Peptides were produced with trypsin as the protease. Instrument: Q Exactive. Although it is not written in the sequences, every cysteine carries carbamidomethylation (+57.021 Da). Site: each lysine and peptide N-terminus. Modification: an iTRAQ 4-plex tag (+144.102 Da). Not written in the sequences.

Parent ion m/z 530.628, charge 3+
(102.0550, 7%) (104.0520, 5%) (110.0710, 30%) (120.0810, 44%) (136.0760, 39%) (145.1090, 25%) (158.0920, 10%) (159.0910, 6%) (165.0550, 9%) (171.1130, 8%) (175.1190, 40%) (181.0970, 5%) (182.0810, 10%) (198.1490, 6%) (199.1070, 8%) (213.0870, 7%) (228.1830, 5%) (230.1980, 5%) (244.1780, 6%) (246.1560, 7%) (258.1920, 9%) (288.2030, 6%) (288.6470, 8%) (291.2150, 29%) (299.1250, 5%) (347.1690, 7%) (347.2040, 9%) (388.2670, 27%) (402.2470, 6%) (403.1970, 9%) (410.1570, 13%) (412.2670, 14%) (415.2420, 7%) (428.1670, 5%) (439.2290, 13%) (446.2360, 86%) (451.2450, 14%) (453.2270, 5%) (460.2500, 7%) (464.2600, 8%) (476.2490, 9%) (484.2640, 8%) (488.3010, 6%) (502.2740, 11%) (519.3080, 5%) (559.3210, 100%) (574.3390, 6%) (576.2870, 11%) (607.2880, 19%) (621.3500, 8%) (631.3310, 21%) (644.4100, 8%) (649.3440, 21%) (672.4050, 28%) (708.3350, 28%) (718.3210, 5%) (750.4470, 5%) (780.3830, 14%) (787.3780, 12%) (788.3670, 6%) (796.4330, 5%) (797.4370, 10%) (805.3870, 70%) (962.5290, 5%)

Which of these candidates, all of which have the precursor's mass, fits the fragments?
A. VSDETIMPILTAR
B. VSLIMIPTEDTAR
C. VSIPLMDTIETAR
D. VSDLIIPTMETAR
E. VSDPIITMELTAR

Candidate D. b and y ions with a match: 5 for A, 4 for B, 5 for C, 12 for D and 5 for E.

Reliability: 99%
Assigned peaks: {"Imm-E": 102.0550, "Imm-M": 104.0520, "whole tag": 145.1090, "y1-NH3": 158.0920, "internal-PT-CO": 171.1130, "y1": 175.1190, "internal-PT-H2O": 181.0970, "internal-PT": 199.1070, "b1": 244.1780, "y2": 246.1560, "y3": 347.2040, "y7(2+)": 403.1970, "b3": 446.2360, "y4": 476.2490, "b4": 559.3210, "y5": 607.2880, "a5": 644.4100, "b5": 672.4050, "y6": 708.3350, "y7-H2O": 787.3780, "y7-NH3": 788.3670, "y7": 805.3870}